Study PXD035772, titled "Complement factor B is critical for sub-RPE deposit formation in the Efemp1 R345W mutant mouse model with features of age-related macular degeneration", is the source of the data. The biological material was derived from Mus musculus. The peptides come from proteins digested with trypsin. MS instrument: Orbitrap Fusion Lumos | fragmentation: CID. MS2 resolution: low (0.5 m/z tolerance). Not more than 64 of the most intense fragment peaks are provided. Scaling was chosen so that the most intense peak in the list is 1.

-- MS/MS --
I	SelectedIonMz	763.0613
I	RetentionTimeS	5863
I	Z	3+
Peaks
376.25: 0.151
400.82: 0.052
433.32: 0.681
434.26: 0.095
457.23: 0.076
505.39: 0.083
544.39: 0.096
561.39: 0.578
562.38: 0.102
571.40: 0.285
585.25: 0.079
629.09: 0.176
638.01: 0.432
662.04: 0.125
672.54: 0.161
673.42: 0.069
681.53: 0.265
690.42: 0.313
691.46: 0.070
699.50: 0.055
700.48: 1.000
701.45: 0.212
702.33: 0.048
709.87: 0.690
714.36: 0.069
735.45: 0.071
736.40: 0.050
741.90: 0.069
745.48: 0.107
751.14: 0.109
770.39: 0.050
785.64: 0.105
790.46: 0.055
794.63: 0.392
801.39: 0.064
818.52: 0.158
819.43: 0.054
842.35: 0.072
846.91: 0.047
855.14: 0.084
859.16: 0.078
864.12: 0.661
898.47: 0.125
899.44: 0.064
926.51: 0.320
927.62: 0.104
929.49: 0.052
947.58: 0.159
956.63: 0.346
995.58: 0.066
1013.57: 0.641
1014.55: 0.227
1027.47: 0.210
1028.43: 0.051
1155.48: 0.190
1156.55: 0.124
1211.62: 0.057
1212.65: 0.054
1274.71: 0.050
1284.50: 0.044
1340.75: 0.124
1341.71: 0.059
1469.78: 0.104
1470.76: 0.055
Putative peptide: (+229.16)-ELVEPESPTEEQEQGK(+229.16) [confident, 99%]
Mods: a TMT 6/10/11-plex tag on the N-terminus and a TMT 6/10/11-plex tag on K16 | Elemental formula: C92[13C]8H161N21[15N]2O37 | Monoisotopic mass: 2286.1633 Da | Precursor mass error: -0.5 ppm | Intensity explained: 77% | Cleavages seen: 11 of 15 | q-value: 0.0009 | Protein: Smoothelin-like protein 1 (Smtnl1, Q99LM3) | Residues: 209-224 | Measured neutral mass: 2286.162 Da | Order not shown by the fragments: E1-V3, P5-E6, P8-T9
Ion assignments: 376.25: y1; 433.32: y2; 434.26: y2 13C; 544.39: y3-NH3; 561.39: y3; 562.38: y3 13C; 571.40: b3; 629.09: y9-H2O^2+; 638.01: y9^2+; 662.04: b10-H2O^2+; 681.53: y10^2+; 690.42: y4; 691.46: y4 13C; 700.48: b4; 701.45: b4 13C; 735.45: b11^2+; 785.64: y12-H2O^2+; 790.46: b12-H2O^2+; 794.63: y12^2+; 801.39: y5-NH3; 818.52: y5; 819.43: y5 13C; 855.14: b13-H2O^2+; 859.16: y13^2+; 864.12: b13^2+; 898.47: a6; 926.51: b6; 927.62: b6 13C; 929.49: y6-H2O; 947.58: y6; 956.63: b15^2+; 995.58: b7-H2O; 1013.57: b7; 1014.55: b7 13C; 1211.62: b9; 1212.65: b9 13C; 1274.71: y9; 1340.75: b10; 1341.71: b10 13C; 1469.78: b11; 1470.76: b11 13C